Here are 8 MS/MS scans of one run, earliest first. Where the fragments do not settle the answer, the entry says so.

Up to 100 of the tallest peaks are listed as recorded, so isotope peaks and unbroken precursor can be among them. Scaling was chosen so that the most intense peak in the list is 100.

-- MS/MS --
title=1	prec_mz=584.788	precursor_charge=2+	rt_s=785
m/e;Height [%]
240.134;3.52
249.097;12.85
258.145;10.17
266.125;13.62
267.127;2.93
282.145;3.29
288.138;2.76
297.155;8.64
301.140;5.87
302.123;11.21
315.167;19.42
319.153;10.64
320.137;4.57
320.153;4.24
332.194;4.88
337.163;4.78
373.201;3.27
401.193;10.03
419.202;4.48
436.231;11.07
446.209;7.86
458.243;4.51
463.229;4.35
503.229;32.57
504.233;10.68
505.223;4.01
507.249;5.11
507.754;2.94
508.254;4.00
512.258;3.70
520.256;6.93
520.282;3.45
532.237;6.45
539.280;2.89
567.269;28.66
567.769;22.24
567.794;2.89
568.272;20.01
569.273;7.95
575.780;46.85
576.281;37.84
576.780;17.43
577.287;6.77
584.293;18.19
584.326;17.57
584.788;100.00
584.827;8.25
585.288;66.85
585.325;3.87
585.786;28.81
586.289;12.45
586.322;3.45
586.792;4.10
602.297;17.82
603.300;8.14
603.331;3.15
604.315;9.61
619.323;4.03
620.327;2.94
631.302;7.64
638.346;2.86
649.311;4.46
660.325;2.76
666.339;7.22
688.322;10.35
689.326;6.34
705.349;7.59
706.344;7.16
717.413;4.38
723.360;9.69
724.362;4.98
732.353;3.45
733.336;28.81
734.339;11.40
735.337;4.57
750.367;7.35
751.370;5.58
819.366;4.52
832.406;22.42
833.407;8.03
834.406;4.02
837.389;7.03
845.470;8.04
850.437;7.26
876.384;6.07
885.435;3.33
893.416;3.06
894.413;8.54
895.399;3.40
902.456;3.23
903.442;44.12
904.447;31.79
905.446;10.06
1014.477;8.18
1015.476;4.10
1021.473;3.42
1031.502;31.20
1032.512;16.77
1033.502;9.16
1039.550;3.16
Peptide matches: no confident match
Precursor neutral mass: 1167.561 Da

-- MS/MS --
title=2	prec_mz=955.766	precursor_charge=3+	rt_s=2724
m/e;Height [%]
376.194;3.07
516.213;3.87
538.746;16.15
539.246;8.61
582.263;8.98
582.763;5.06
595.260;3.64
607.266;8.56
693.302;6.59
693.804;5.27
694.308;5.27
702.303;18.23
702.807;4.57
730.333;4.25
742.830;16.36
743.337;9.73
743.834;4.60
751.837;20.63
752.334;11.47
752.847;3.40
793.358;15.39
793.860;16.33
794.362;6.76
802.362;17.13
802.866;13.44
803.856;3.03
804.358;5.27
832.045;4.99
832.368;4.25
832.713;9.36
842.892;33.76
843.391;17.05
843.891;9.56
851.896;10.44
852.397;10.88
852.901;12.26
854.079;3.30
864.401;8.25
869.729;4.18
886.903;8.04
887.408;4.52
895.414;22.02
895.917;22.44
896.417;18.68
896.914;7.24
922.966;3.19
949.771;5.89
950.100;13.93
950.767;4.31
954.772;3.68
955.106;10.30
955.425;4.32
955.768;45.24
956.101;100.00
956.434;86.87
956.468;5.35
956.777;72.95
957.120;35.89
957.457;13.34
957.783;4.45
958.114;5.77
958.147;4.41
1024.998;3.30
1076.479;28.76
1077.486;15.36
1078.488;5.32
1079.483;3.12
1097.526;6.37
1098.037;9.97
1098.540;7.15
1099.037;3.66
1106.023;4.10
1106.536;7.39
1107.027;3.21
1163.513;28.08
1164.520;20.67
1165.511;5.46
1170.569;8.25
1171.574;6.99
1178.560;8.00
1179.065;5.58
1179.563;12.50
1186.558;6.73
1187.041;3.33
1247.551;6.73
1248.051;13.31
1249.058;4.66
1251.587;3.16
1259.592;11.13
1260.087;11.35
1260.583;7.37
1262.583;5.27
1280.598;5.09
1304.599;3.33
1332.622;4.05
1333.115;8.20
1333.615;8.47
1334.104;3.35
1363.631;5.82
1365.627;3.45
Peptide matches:
* TNHYGHN(deam)SYINTVTVSPDGSLC(cam)ASGGR | about even
* TNHYGHNSYIN(deam)TVTVSPDGSLC(cam)ASGGR | less likely
* TN(deam)HYGHNSYINTVTVSPDGSLC(cam)ASGGR | less likely
Too few site-determining ions to place the modification firmly.
Precursor neutral mass: 2864.276 Da
Peak labels for the first candidate:
376.194: y4
607.266: y6
864.401: y9
1076.479: y11
538.746: y11++
1163.513: y12
582.263: y12++
1262.583: y13
1363.631: y14
702.303: b12++
751.837: b13++
802.362: b14++
851.896: b15++
895.414: b16++
693.302: b12-H2O++
742.830: b13-H2O++
793.358: b14-H2O++
842.892: b15-H2O++
886.903: b16-NH3++
949.771: precursor-H2O+++
950.100: precursor-NH3+++
955.768: precursor+++
539.246: y11++ iso1
582.763: y12++ iso1
693.804: b12-H2O++ iso1
694.308: b12-H2O++ iso2
702.807: b12++ iso1
743.337: b13-H2O++ iso1
743.834: b13-H2O++ iso2
752.334: b13++ iso1
793.860: b14-H2O++ iso1
794.362: b14-H2O++ iso2
802.866: b14++ iso1
843.391: b15-H2O++ iso1
843.891: b15-H2O++ iso2
852.397: b15++ iso1
852.901: b15++ iso2
887.408: b16-NH3++ iso1
895.917: b16++ iso1
896.417: b16++ iso2
896.914: b16++ iso3
956.101: precursor+++ iso1
956.434: precursor+++ iso2
956.777: precursor+++ iso3
1077.486: y11 iso1
1078.488: y11 iso2
1079.483: y11 iso3
1164.520: y12 iso1

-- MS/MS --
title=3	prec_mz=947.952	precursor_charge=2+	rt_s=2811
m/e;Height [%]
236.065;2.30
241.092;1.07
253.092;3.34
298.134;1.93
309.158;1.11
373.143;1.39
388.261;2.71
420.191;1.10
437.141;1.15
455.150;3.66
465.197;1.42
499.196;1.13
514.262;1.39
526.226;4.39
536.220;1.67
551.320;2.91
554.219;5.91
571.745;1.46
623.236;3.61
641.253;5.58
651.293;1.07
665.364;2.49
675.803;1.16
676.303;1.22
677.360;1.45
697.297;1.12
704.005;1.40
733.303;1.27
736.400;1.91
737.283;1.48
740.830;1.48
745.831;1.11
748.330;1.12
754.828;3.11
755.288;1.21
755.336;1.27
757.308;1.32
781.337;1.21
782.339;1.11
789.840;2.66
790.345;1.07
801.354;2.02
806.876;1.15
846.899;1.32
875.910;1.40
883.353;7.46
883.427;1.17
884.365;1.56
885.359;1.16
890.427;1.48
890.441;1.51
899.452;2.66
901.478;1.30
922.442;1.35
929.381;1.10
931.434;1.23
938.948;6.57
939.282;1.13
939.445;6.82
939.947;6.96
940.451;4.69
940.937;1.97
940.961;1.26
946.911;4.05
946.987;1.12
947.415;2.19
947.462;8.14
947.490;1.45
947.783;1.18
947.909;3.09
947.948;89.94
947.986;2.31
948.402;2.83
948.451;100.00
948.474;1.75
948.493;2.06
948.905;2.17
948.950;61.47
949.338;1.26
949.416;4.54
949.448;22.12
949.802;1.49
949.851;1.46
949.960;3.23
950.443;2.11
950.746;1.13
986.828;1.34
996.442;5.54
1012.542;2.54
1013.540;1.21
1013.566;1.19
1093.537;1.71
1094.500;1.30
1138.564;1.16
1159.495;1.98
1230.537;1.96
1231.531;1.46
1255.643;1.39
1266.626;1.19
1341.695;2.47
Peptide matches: no reliable match
Precursor neutral mass: 1893.889 Da

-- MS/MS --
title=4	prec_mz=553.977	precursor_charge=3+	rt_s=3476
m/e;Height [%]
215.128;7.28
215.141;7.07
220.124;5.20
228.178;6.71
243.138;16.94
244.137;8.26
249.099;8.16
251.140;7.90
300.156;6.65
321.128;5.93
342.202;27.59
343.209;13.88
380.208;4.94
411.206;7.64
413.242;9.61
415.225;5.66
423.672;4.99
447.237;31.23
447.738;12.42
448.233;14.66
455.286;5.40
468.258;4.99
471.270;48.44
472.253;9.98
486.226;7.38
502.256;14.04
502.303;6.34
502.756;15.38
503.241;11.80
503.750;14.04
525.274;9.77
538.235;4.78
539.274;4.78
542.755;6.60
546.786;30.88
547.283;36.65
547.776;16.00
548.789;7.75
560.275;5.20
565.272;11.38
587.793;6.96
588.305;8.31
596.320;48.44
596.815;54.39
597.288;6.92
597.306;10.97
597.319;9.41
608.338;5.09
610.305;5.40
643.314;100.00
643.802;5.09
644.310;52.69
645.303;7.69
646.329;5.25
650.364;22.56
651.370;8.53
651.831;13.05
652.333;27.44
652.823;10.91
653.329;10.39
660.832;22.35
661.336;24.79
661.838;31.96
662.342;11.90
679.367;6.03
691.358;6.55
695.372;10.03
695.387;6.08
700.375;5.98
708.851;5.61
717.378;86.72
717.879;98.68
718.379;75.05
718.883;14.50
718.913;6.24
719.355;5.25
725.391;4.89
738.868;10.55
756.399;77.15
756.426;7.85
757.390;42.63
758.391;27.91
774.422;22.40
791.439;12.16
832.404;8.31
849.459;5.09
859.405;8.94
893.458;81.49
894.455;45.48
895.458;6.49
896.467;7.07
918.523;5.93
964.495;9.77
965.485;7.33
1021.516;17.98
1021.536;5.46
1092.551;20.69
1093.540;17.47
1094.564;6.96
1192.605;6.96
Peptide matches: unknown
Precursor neutral mass: 1658.909 Da

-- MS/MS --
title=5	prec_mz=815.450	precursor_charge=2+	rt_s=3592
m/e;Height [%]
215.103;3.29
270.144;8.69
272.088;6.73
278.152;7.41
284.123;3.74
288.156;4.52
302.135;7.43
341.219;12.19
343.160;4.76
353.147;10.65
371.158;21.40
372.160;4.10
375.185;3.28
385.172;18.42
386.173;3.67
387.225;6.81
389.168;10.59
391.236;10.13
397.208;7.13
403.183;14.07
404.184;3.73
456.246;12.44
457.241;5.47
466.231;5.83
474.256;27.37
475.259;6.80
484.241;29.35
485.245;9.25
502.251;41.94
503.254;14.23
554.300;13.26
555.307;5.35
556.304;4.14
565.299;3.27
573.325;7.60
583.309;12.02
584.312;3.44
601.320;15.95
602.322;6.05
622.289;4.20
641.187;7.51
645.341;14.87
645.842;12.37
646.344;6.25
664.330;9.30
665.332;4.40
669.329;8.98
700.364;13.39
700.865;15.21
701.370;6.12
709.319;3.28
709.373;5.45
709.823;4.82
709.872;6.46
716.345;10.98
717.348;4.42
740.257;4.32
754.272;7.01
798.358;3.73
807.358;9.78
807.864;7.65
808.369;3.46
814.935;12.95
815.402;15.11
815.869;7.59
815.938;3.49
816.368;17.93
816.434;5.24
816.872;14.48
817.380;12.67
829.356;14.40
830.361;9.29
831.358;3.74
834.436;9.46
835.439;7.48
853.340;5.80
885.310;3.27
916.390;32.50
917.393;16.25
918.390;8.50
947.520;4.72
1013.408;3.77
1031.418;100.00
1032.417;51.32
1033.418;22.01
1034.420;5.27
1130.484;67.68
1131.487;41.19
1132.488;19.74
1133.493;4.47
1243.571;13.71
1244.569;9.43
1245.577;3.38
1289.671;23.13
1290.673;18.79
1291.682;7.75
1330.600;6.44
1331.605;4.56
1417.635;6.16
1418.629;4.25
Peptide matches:
* VIDSSDVVIQVLDAR as its M+1 isotope | less likely
Precursor neutral mass: 1628.885 Da (M+1 peak)
Peak labels:
573.325: y5
502.251: b5
716.345: b7
457.241: y4-NH3
556.304: y5-NH3
700.364: y13-NH3++
397.208: b4-H2O
484.241: b5-H2O
474.256: a5
475.259: a5 iso1
485.245: b5-H2O iso1
503.254: b5 iso1
700.865: y13-NH3++ iso1
701.370: y13-NH3++ iso2
717.348: b7 iso1

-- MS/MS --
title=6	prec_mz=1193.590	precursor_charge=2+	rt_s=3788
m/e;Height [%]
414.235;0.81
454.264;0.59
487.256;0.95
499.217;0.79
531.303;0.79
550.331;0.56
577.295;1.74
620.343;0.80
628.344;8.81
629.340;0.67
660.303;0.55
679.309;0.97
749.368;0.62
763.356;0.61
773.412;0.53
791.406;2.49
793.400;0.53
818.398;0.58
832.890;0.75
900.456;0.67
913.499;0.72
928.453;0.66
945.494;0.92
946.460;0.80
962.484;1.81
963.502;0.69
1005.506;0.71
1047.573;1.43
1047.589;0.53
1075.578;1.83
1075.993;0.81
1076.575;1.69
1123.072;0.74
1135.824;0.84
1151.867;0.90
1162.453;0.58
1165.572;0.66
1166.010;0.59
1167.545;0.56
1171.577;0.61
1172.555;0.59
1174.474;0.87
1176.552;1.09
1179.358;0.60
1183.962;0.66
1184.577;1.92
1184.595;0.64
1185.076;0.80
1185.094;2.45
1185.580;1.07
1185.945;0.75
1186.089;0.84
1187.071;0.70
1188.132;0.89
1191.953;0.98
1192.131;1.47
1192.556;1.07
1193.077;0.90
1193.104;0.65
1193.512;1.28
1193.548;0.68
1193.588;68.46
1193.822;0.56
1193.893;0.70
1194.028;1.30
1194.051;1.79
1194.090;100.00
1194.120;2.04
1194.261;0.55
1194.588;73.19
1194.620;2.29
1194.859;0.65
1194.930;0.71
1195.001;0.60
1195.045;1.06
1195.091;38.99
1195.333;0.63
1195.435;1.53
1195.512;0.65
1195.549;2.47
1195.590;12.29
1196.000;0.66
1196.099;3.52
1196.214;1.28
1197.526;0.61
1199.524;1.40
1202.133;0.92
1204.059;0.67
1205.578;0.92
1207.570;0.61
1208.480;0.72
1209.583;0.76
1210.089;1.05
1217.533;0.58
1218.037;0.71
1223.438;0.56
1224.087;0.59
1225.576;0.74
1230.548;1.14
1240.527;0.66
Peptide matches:
* K(cam)DLYANTVLSGGTSMYPGIADR | less likely
Precursor neutral mass: 2385.165 Da
Peak labels:
628.344: y6
791.406: y7
1167.545: y11
414.235: b3
577.295: b4
962.484: b8
1075.578: b9
928.453: b17++
1047.589: a9
1184.577: precursor-H2O++
1193.588: precursor++
1076.575: b9 iso1
1185.076: precursor-H2O++ iso1
1185.580: precursor-H2O++ iso2
1186.089: precursor-H2O++ iso3

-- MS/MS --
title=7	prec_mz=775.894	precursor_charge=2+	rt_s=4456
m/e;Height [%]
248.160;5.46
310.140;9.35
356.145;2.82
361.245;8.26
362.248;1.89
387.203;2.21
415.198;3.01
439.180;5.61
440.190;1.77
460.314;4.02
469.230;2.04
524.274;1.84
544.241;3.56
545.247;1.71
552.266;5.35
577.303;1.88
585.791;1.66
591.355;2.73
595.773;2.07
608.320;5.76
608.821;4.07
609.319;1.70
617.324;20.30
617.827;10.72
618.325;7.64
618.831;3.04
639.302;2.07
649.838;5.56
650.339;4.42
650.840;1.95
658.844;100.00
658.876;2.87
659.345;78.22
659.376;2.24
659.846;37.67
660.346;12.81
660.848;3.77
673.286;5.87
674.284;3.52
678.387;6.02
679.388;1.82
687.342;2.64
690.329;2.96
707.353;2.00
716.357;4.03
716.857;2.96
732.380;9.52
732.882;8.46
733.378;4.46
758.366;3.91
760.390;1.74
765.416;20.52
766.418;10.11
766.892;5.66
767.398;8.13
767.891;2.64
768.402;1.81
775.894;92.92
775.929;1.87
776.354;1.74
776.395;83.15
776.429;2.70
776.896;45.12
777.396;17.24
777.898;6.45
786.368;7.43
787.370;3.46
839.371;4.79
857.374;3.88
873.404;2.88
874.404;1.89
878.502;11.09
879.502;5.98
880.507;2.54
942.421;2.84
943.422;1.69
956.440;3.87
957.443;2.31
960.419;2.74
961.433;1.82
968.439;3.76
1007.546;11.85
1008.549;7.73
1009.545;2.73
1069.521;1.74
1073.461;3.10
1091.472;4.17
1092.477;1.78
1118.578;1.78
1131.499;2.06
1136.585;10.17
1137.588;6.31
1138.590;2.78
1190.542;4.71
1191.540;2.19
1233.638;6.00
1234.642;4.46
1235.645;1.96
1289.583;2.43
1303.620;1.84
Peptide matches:
* SFT(-h2o)PEEISSMVLTK | highly likely
Theoretical neutral mass: 1549.7698 Da; Precursor neutral mass: 1549.773 Da
Peak labels:
248.160: y2
361.245: y3
460.314: y4
591.355: y5
678.387: y6
765.416: y7
878.502: y8
1007.546: y9
1136.585: y10
1233.638: y11
617.324: y11++
658.844: y12++
732.380: y13++
415.198: b4
544.241: b5
673.286: b6
786.368: b7
873.404: b8
1091.472: b10
1190.542: b11
1303.620: b12
1118.578: y10-H2O
608.320: y11-H2O++
649.838: y12-H2O++
942.421: b9-H2O
1073.461: b10-H2O
387.203: a4
766.892: precursor-H2O++
775.894: precursor++
310.140: int(T(-h2o)PE)
356.145: int(PEE)
439.180: int(T(-h2o)PEE)
469.230: int(PEEI)
362.248: y3 iso1
545.247: b5 iso1
608.821: y11-H2O++ iso1
609.319: y11-H2O++ iso2
617.827: y11++ iso1
618.325: y11++ iso2
618.831: y11++ iso3
650.339: y12-H2O++ iso1
650.840: y12-H2O++ iso2
659.345: y12++ iso1
659.846: y12++ iso2
660.346: y12++ iso3
674.284: b6 iso1
679.388: y6 iso1
732.882: y13++ iso1
733.378: y13++ iso2
766.418: y7 iso1
767.398: precursor-H2O++ iso1
776.395: precursor++ iso1
776.896: precursor++ iso2
777.396: precursor++ iso3
787.370: b7 iso1
874.404: b8 iso1
879.502: y8 iso1
880.507: y8 iso2
943.422: b9-H2O iso1
1008.549: y9 iso1
1009.545: y9 iso2
1092.477: b10 iso1
1137.588: y10 iso1
1138.590: y10 iso2
1191.540: b11 iso1
1234.642: y11 iso1
1235.645: y11 iso2

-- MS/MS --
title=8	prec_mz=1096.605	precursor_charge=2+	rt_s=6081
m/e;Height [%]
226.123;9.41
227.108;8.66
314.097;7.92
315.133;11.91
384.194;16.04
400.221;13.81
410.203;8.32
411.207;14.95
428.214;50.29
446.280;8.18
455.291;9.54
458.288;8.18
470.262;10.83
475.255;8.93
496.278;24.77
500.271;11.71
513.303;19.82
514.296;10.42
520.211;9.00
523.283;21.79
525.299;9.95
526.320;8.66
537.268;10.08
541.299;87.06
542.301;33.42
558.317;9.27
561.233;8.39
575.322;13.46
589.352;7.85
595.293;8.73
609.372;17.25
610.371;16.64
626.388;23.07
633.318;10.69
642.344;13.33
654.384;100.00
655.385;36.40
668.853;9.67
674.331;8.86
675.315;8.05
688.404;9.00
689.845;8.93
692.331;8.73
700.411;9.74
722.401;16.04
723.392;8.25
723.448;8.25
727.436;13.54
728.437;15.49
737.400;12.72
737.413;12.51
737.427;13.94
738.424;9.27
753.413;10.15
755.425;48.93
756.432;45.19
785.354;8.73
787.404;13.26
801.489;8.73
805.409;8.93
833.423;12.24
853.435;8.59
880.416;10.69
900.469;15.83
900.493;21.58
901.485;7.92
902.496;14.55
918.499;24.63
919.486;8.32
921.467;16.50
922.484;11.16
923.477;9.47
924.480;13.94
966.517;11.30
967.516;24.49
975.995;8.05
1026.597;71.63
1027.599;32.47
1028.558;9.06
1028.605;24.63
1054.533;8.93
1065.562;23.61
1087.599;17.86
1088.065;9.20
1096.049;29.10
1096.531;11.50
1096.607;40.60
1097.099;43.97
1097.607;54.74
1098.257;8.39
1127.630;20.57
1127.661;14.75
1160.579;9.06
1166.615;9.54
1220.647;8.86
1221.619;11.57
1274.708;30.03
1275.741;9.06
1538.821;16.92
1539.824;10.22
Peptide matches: unknown
Precursor neutral mass: 2191.195 Da

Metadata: Species: Adineta vaga. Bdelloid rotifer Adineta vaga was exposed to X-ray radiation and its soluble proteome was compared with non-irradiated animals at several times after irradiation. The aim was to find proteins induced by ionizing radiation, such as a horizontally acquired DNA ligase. Conditions of this sample: material: whole animal soluble protein extract. Protein digestion was performed with trypsin. The experiment used timsTOF Pro as its mass spectrometer.